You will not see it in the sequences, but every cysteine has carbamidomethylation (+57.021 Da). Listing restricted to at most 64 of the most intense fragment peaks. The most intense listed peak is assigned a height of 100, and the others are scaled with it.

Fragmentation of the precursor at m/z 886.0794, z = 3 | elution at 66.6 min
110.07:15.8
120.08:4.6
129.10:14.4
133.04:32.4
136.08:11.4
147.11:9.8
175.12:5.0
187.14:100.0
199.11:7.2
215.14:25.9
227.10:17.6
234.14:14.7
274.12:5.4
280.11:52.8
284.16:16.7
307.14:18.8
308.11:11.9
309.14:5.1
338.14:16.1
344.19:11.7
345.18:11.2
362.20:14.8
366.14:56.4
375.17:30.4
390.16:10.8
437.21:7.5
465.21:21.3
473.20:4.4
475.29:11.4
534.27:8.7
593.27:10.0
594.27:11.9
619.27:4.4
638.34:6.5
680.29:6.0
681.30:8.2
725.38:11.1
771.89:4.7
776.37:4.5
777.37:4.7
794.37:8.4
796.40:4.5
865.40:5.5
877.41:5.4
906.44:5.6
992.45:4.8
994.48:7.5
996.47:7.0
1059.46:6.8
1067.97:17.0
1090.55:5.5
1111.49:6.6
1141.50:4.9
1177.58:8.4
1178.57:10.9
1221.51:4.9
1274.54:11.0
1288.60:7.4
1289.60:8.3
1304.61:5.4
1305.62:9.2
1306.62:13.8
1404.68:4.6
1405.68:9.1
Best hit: TICFPEYTGANKYDEAASYIQSK (good, 90%)
Mods: only the fixed ones; Error: +0.0 ppm; Backbone bonds with an ion: 8 of 22; From protein: Guanine nucleotide-binding protein G(i) subunit alpha-2 (GNAI2, P04899); Neutral mass: 2655.216 Da; Order not shown by the fragments: T1-I2, F4-A17
Ion assignments:
110.07:15.8 unknown
120.08:4.6 Imm-F
129.10:14.4 y1-18
133.04:32.4 Imm-C(cam)
136.08:11.4 Imm-Y
147.11:9.8 y1
175.12:5.0 unknown
187.14:100.0 a2
199.11:7.2 unknown
215.14:25.9 b2
227.10:17.6 unknown
234.14:14.7 y2
274.12:5.4 unknown
280.11:52.8 unknown
284.16:16.7 unknown
307.14:18.8 unknown
308.11:11.9 unknown
309.14:5.1 unknown
338.14:16.1 unknown
344.19:11.7 y3-18
345.18:11.2 y3-17
362.20:14.8 y3
366.14:56.4 unknown
375.17:30.4 b3
390.16:10.8 int(PEY)
437.21:7.5 unknown
465.21:21.3 unknown
473.20:4.4 unknown
475.29:11.4 y4
534.27:8.7 unknown
593.27:10.0 unknown
594.27:11.9 unknown
619.27:4.4 int(PEYTGA)
638.34:6.5 y5
680.29:6.0 unknown
681.30:8.2 unknown
725.38:11.1 y6
771.89:4.7 unknown
776.37:4.5 unknown
777.37:4.7 unknown
794.37:8.4 unknown
796.40:4.5 unknown
865.40:5.5 unknown
877.41:5.4 unknown
906.44:5.6 unknown
992.45:4.8 unknown
994.48:7.5 unknown
996.47:7.0 unknown
1059.46:6.8 unknown
1067.97:17.0 unknown
1090.55:5.5 unknown
1111.49:6.6 unknown
1141.50:4.9 unknown
1177.58:8.4 unknown
1178.57:10.9 unknown
1221.51:4.9 unknown
1274.54:11.0 unknown
1288.60:7.4 unknown
1289.60:8.3 unknown
1304.61:5.4 unknown
1305.62:9.2 unknown
1306.62:13.8 unknown
1404.68:4.6 unknown
1405.68:9.1 unknown

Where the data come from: The biological source of the sample is Homo sapiens. Sample details: clinical group: histologically normal; time: adult; material: ovary; extract: basic reversed-phase peptide fractionation; method: basic reversed-phase fractionation, LTQ Orbitrap Elite; fraction: 13. Peptide fragmentation: HCD.